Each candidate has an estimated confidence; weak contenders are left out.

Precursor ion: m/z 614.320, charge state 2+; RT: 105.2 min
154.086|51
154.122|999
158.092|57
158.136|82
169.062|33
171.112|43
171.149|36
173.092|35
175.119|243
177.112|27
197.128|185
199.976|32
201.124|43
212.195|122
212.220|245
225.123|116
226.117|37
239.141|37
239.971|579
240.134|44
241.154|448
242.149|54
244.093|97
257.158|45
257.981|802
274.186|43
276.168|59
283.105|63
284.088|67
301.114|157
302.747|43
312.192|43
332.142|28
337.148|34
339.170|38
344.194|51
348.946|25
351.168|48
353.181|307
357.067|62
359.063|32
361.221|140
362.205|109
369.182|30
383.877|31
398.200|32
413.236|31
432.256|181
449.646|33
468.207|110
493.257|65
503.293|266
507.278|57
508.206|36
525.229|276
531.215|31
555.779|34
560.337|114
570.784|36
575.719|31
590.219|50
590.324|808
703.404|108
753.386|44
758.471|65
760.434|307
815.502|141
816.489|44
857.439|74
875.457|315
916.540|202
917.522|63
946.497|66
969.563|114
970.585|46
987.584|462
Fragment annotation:
ion	m/z
y1 +R	175.119
y2 +V	274.186
y3 +S	361.221
y4 +A	432.256
y5 +A	503.293
y6 +S	590.324
y7 +L	703.404
y8 +G	760.434
y9 +D	875.457
b2 +(-17.03)-QL	225.123
b3 +Q	353.181
b4 +D	468.207
b5 +G	525.229
y1-NH3	158.092
y2-NH3	257.158
y3-NH3	344.194
y9-H2O	857.439
y10-H2O(2+)	493.257
b5-NH3	508.206
a2	197.128
internal QDG	301.114
Best hit: (-17.03)-QLQDGLSAASVR (confident, 99%)
Mods: cyclisation to pyroglutamate on the N-terminus
Molecular formula: C51H86N16O19
Protein match: Putative sphingomylinase (SM, Q0ZAI8)
Neutral mass: 1226.625 Da

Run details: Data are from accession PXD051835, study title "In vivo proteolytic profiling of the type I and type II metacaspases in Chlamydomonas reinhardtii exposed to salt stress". organism=Chlamydomonas reinhardtii. The sample: material: cells; extract: N-terminal peptides enriched by strong cation exchange; mix: wild type (light label) and metacaspase mutant (heavy label). The digestion used trypsin. Mass spectrometer Q Exactive HF, fragmentation HCD.